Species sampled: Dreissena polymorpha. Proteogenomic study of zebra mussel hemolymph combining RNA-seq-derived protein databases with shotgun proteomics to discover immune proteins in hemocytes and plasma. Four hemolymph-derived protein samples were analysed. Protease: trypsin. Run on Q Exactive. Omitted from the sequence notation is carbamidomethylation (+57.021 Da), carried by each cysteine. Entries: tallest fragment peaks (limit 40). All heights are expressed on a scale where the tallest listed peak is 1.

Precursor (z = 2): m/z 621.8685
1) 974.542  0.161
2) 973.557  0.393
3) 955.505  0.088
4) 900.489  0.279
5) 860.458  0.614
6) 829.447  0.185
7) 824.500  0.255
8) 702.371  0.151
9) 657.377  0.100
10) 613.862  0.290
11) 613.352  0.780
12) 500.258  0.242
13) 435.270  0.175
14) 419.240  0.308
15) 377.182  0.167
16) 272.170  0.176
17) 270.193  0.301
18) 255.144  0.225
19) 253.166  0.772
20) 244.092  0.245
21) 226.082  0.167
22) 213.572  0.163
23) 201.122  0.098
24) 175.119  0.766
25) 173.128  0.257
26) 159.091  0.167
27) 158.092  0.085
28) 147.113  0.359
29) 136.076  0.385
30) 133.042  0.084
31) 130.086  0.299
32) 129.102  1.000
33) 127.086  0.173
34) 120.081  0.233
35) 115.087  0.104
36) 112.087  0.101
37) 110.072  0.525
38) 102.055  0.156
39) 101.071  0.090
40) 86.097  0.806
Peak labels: 175.119 y1 +R, 272.170 y2 +P, 419.240 y3 +F, 860.458 y7, 270.193 b2 +IR, 824.500 b7, 158.092 y1-NH3, 255.144 y2-NH3, 253.166 b2-NH3, 613.352 precursor-NH3²⁺, 86.097 L/I immonium, 102.055 E immonium, 112.087 R-NH3 immonium, 120.081 F immonium
Potential peptides: {"IRIPSKEFPR": "firm, 99%"}
Modifications: none | Elemental formula: C57H95N17O14 | Error: -1.6 ppm | Share of listed intensity explained: 47% | Bond coverage: 5 of 9 | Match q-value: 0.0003 | From protein: K Homology domain-containing protein (DPMN_083149, A0A9D4BAU4) | Neutral mass: 1241.722 Da | Order not fixed by the main ion series: I1-R2, P4-E7